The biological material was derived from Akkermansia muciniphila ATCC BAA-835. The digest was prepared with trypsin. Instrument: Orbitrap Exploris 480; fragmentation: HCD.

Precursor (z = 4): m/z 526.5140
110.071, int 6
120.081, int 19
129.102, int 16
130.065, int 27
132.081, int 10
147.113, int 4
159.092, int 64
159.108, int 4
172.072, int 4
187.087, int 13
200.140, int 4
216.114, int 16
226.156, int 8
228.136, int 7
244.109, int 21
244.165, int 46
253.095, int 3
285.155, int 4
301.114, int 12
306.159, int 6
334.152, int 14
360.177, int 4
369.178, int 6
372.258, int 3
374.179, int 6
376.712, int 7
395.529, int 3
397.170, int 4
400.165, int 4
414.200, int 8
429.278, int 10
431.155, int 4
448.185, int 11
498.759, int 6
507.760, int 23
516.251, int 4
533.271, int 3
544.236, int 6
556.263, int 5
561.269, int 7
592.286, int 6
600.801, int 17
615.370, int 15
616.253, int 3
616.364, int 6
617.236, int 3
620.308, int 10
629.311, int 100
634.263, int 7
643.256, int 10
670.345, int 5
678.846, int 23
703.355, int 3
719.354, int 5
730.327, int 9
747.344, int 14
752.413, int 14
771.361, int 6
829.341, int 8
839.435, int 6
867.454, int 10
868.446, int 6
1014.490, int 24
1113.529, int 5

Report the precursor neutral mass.
The m/z less the proton mass (1.00728), all multiplied by 4, is 2102.027 Da.

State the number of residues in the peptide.
The peptide has 17 residues.

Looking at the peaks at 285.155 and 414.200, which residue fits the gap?
The residue mass of glutamate (E) is 129.043, which matches the gap of 129.045.

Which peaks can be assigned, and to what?
147.113 is y1, 244.165 is y2, 372.258 is y3, 429.278 is y4, 615.370 is y5, 752.413 is y6, 376.712 is y6^2+, 867.454 is y7, 507.760 is y8^2+, 600.801 is y9^2+, 629.311 is y10^2+, 678.846 is y11^2+, 228.136 is b2, 285.155 is b3, 414.200 is b4, 561.269 is b5, 747.344 is b6, 129.102 is y1-H2O, 226.156 is y2-H2O, 498.759 is y8-H2O^2+, 592.286 is y9-NH3^2+, 620.308 is y10-H2O^2+, 670.345 is y11-NH3^2+, 397.170 is b4-NH3, 544.236 is b5-NH3, 730.327 is b6-NH3, 200.140 is a2, 533.271 is a5, 719.354 is a6, 172.072 is int NG, 216.114 is int GW-CO, 244.109 is int GW, 253.095 is int DH, 301.114 is int NGE, 448.185 is int NGEF, 110.071 is immonium H, 120.081 is immonium F, 159.092 is immonium W

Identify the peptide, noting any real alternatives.
INGEFWVGWFDHWGKPK (prob. 99%)

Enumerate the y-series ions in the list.
y1, y2, y3, y4, y5, y6, y7, y8, y9, y10 and y11.

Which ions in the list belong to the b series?
b2, b3, b4, b5 and b6.